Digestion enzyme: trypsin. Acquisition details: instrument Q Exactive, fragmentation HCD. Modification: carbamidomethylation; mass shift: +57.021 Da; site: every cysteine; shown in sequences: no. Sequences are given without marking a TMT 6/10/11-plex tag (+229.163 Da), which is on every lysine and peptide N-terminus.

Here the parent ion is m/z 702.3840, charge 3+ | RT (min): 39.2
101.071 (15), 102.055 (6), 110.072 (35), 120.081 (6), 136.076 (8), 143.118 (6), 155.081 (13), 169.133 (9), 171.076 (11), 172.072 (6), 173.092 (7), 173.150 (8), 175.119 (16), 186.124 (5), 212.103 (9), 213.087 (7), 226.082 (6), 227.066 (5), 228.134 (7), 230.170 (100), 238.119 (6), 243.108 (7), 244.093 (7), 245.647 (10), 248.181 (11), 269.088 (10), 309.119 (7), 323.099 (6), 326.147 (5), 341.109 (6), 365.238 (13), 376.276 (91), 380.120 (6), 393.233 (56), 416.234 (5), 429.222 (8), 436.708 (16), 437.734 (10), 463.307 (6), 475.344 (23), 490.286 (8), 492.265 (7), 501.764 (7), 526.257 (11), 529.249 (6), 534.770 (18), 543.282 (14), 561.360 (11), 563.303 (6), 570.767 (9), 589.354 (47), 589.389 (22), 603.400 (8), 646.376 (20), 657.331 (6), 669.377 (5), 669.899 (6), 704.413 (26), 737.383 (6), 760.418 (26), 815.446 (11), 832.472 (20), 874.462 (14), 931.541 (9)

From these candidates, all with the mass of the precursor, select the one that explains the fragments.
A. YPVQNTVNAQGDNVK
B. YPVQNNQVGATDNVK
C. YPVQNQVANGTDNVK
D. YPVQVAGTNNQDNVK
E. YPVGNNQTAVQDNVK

Which one? E, YPVGNNQTAVQDNVK. Matched fragment ions of the b and y series: 7 for A, 7 for B, 7 for C, 8 for D and 12 for E.

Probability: 0.99
Interpreted peaks: 376.276 -> y1+; 475.344 -> y2+; 589.389 -> y3+; 704.413 -> y4+; 832.472 -> y5+; 931.541 -> y6+; 393.233 -> b1+; 490.286 -> b2+; 589.354 -> b3+; 646.376 -> b4+; 760.418 -> b5+; 874.462 -> b6+; 815.446 -> y5-NH3+; 365.238 -> a1+; 561.360 -> a3+; 155.081 -> internal TA-H2O; 172.072 -> internal GN; 173.092 -> internal TA; 228.134 -> internal VQ; 243.108 -> internal NQ; 244.093 -> internal QD; 101.071 -> immonium Q; 136.076 -> immonium Y; 230.170 -> cleaved tag